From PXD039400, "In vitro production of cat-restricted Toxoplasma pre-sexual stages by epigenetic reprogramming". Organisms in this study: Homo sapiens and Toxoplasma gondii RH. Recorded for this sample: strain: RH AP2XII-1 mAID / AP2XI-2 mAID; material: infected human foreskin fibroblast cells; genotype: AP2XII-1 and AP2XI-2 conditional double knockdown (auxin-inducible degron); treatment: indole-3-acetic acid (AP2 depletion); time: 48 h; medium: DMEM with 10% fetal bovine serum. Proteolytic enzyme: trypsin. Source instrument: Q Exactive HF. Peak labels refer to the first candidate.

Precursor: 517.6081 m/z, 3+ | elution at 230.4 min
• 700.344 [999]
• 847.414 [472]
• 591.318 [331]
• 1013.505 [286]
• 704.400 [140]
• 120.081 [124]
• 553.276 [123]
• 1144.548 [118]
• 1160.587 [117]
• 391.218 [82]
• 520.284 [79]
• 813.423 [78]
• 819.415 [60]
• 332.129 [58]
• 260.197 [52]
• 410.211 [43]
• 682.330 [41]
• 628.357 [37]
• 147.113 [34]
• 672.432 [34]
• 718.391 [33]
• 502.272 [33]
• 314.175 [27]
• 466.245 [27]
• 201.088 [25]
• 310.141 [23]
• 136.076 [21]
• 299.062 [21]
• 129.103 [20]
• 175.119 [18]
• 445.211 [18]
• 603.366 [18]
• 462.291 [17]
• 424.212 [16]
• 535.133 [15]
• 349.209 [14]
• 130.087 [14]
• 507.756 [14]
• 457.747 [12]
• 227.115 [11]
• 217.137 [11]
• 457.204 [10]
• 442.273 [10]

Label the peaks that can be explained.
y1 at 147.113, y2 at 260.197, y4 at 520.284, y5 at 591.318, y6 at 704.400, b6 at 700.344, b7 at 847.414, b7^2 at 424.212, b10 at 1160.587, y1-H2O at 129.103, y1-NH3 at 130.087, y4-H2O at 502.272, b6-H2O at 682.330, b9-NH3^2 at 507.756, a7 at 819.415, int. AE at 201.088, int. PPD at 310.141, int. LAE at 314.175, int. AEM at 332.129, int. LAEM at 445.211, int. RPPD at 466.245, immonium F at 120.081

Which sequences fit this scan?
#1 FSRPPDFLAEMLK	0.99

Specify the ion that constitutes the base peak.
m/z 700.344: b6, the first 6 residues (FSRPPD), charge 1+.

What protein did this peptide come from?
Probable rRNA-processing protein EBP2 homolog (BN1205_005260, A0A125YJP4, Toxoplasma gondii), residues 200 to 212.